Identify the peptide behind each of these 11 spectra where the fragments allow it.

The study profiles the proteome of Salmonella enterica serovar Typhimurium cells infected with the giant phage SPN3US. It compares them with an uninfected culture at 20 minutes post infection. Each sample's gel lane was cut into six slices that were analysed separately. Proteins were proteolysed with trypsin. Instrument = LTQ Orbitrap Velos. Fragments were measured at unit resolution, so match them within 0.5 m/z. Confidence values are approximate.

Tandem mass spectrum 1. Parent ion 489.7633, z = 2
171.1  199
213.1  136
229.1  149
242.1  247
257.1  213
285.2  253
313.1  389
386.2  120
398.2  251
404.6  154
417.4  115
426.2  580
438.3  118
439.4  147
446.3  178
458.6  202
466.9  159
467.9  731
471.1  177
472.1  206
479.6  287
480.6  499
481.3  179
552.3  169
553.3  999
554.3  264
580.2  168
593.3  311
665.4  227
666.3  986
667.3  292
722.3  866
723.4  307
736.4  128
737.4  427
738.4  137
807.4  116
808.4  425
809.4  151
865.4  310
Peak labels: 438.3 [y(4)], 553.3 [y(5) +N[+0.9840]], 666.3 [y(6) +L], 737.4 [y(7) +A], 808.4 [y(8) +A], 865.4 [y(9) +G], 171.1 [b(2) +LG], 242.1 [b(3) +A], 313.1 [b(4) +A], 426.2 [b(5) +L], 580.2 [b(7)-H2O], 285.2 [a(4)], 398.2 [a(5)], 480.6 [p-H2O++], 554.3 [y(5) 13C], 738.4 [y(7) 13C], 809.4 [y(8) 13C]
Assignment: LGAALN[+0.9840]GSFK
Estimated probability: 95%
Could also be: nothing close
Modifications: deamidation on N6

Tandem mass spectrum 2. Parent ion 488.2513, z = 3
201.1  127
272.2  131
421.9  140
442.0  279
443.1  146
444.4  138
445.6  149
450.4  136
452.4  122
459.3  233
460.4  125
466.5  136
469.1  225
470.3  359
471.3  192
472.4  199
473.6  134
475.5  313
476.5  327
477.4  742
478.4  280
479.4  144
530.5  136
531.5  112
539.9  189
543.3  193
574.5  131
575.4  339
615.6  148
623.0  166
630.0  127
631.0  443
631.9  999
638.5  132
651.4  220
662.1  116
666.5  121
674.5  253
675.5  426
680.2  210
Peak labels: 539.9 [y(9)++], 575.4 [y(10)++ +A], 631.9 [y(11)++ +I], 675.5 [y(12)++ +S], 201.1 [b(2) +LS], 459.3 [b(9)++]
Assignment: LSIAYGIAQAM[+31.9898]HR
Estimated probability: 85%
Could also be: something else, 15%
Modifications: dioxidation on M11

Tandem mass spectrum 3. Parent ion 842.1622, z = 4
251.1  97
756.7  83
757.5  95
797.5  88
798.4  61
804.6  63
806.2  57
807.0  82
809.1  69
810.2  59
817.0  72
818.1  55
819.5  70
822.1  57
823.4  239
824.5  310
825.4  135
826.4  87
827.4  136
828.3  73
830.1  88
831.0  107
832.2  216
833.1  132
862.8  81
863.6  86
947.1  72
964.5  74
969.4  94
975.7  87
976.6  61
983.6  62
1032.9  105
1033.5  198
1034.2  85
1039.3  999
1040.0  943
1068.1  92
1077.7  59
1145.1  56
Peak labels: 827.4 [y(9)], 964.5 [y(10) +H], 1077.7 [y(11) +I], 756.7 [y(15)++], 862.8 [y(17)++ +PN[+0.9840]], 975.7 [y(19)++ +PK], 1032.9 [y(20)++ +N], 1068.1 [y(21)++ +A], 1039.3 [y(29)+++], 251.1 [b(2) +HL], 969.4 [b(8)], 1145.1 [b(20)++], 828.3 [y(9) 13C]
Assignment: HLPDEFDDYVANPKPN[+0.9840]GYQSIHTVVLGPGGK
Estimated probability: 75%
Could also be: HLPDEFDDYVANPKPNGYQ[+0.9840]SIHTVVLGPGGK, 10%; something else, 15%
The peaks do not settle the modification site.

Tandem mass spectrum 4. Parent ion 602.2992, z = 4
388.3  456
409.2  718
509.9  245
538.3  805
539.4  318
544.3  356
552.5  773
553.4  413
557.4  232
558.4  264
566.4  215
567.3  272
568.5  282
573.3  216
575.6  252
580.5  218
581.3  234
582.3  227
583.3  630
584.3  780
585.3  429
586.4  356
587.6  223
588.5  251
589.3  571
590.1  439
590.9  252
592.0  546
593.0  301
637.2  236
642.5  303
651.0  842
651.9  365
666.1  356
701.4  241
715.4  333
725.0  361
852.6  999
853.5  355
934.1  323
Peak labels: 409.2 [y(3) +SFR], 538.3 [y(4) +E], 701.4 [y(5) +Y], 509.9 [y(8)++ +SDD], 725.0 [y(12)++], 715.4 [b(6)], 852.6 [b(16)++], 934.1 [b(17)++ +Y], 552.5 [b(10)++ or b(5)], 539.4 [y(4) 13C]
Assignment: VKPQVYAGLFPVSSDDYESFR as its M+2 isotope
Estimated probability: 90%
Could also be: nothing close
Modifications: none

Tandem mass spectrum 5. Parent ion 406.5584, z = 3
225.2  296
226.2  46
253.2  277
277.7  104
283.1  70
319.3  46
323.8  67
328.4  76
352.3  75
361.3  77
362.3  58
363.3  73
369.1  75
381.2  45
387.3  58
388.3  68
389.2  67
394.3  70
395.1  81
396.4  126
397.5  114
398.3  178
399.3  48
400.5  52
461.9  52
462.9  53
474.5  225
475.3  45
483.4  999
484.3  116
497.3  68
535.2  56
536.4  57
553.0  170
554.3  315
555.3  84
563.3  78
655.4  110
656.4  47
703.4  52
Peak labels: 398.3 [y(3) +NHK], 497.3 [y(4) +V], 554.3 [y(5) +G], 277.7 [y(5)++], 655.4 [y(6) +T], 328.4 [y(6)++], 483.4 [y(8)++ +FY], 253.2 [b(2) +[+26.0157]-IL], 563.3 [b(4) +FY], 361.3 [b(6)++ +TG], 381.2 [y(3)-NH3], 474.5 [y(8)-H2O++], 703.4 [b(6)-H2O], 225.2 [a(2)], 399.3 [y(3) 13C], 555.3 [y(5) 13C], 656.4 [y(6) 13C]
Assignment: [+26.0157]-ILFYTGVNHK
Estimated probability: 70%
Could also be: something else, 30%

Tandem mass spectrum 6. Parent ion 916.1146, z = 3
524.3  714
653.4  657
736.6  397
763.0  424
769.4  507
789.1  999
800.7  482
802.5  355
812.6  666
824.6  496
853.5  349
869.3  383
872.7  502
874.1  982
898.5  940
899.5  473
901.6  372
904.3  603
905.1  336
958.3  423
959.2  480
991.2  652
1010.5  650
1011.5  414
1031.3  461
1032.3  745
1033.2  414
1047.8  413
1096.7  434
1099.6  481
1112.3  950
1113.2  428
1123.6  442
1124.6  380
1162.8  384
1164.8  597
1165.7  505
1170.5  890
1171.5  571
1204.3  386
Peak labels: 524.3 [y(4)], 653.4 [y(5) +E], 1010.5 [y(8) +DEL], 1123.6 [y(9) +I], 789.1 [y(13)++], 824.6 [y(14)++ +A], 1099.6 [b(9)], 763.0 [b(13)++], 812.6 [b(14)++ +V], 991.2 [b(17)++ +IDE], 1047.8 [b(18)++ +L], 1112.3 [b(19)++ +E], 1162.8 [b(20)++ +T], 1011.5 [y(8) 13C], 1124.6 [y(9) 13C]
Assignment: [+26.0157]-AHYVLM[+15.9949]NVEAPQEVIDELETTFR
Estimated probability: 25%
Could also be: [+26.0157]-AH[+15.9949]YVLMNVEAPQEVIDELETTFR, 5%; something else, 70%
The peaks do not settle the modification site.

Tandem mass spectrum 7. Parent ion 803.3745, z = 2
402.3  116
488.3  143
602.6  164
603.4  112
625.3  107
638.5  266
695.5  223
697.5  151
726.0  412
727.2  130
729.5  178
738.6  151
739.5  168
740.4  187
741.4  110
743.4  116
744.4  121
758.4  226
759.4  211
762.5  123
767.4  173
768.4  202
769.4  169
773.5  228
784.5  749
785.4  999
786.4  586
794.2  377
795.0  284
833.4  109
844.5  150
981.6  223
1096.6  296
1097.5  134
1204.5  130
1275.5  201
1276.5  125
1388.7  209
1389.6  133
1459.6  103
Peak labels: 402.3 [y(4)], 773.5 [y(7) +NQE], 844.5 [y(8) +A], 981.6 [y(9) +H], 1096.6 [y(10) +D], 697.5 [y(13)++ +PAE], 726.0 [y(14)++ +G], 625.3 [b(6)], 762.5 [b(7) +H], 833.4 [b(8) +A], 1204.5 [b(11) +NQE], 1275.5 [b(12) +A], 638.5 [b(12)++], 1388.7 [b(13) +I], 1459.6 [b(14) +A], 744.4 [b(7)-H2O], 794.2 [p-H2O++], 1097.5 [y(10) 13C], 1276.5 [b(12) 13C], 1389.6 [b(13) 13C]
Assignment: [+26.0157]-EGPAEDHANQEAIAK
Estimated probability: 85%
Could also be: something else, 15%
Modifications: an acetaldehyde adduct on the N-terminus

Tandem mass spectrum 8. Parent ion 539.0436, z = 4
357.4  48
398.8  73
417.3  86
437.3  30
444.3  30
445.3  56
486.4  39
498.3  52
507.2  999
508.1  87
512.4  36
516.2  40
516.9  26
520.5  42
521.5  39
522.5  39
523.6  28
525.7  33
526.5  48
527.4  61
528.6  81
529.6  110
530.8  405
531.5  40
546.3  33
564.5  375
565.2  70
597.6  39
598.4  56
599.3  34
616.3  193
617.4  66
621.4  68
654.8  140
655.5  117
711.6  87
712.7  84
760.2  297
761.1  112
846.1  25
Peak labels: 486.4 [y(4)], 760.2 [y(13)++], 507.2 [y(13)+++], 530.8 [y(14)+++ +A], 846.1 [y(15)++ +T], 564.5 [y(15)+++], 529.6 [b(10)++], 598.4 [b(11)++ +H], 444.3 [b(4)-H2O], 616.3 [b(6)-H2O], 654.8 [y(11)++ or b(12)++], 711.6 [y(12)++ or b(13)-H2O++]
Assignment: QYGITAPIDVHLMVKPVDR as its M+1 isotope
Estimated probability: 99%
Could also be: nothing close
Modifications: none

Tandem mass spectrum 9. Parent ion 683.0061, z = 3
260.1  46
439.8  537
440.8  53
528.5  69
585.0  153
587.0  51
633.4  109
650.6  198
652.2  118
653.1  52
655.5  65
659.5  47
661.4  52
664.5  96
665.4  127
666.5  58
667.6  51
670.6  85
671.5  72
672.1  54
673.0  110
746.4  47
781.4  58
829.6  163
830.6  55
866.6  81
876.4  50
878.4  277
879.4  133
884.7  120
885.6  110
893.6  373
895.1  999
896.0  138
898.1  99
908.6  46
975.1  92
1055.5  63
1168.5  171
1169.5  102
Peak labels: 652.2 [y(5)], 781.4 [y(6) +E], 878.4 [y(7) +P], 439.8 [y(7)++], 829.6 [y(14)++], 893.6 [y(15)++ +Q], 1055.5 [b(9)], 528.5 [b(9)++], 1168.5 [b(10) +I], 585.0 [b(10)++], 633.4 [b(11)++ +P], 746.4 [b(13)-H2O++], 653.1 [y(5) 13C], 879.4 [y(7) 13C], 1169.5 [b(10) 13C]
Assignment: FIQSTLHLDIPEDYQAR as its M+1 isotope
Estimated probability: 55%
Could also be: FIQSTLHLDIPEDYQ[+0.9840]AR, 20%; something else, 25%

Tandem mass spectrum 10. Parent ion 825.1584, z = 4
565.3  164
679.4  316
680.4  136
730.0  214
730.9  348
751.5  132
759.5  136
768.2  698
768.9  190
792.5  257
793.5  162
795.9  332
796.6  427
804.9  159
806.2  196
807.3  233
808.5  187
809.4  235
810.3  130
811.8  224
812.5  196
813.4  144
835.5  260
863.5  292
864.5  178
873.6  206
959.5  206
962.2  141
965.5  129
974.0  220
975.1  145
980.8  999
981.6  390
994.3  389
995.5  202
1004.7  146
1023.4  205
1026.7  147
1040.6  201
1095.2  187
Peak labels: 565.3 [y(5)], 679.4 [y(6) +N], 792.5 [y(7) +L], 863.5 [y(8) +A], 994.3 [y(9) +M], 873.6 [y(15)++], 1004.7 [y(17)++ +DF], 980.8 [y(26)+++], 1023.4 [y(27)+++ +K], 962.2 [b(17)++], 1026.7 [b(18)++ +E], 1095.2 [b(19)++ +H], 768.2 [b(20)+++ +L], 680.4 [y(6) 13C], 793.5 [y(7) 13C], 864.5 [y(8) 13C], 995.5 [y(9) 13C]
Assignment: DIKPFM[+15.9949]VADALADFSREEHLMALNYVAGR as its M+2 isotope
Estimated probability: 60%
Could also be: DIKPFM[+15.9949]VADALADFSREEHLMALN[+0.9840]YVAGR as its M+1 isotope, 20%; DIKP[+15.9949]FMVADALADFSREEHLMALNYVAGR as its M+2 isotope, 10%

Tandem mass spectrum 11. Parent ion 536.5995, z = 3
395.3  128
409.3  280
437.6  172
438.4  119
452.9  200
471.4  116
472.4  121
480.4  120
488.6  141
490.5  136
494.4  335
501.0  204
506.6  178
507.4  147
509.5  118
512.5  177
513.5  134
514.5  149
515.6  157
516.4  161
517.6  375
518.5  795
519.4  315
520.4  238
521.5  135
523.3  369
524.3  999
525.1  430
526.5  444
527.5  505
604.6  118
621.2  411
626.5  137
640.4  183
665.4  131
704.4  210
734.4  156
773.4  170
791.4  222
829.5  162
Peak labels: 621.2 [y(5)], 734.4 [y(6) +L], 791.4 [y(7) +G], 452.9 [y(8)++ +L], 517.6 [y(9)++ +E], 704.4 [b(5)], 409.3 [b(6)++ +L], 437.6 [b(7)++ +G], 494.4 [b(8)++ +L]
Assignment: DRW[+3.9949]LELGLTDEEK
Estimated probability: 80%
Could also be: something else, 20%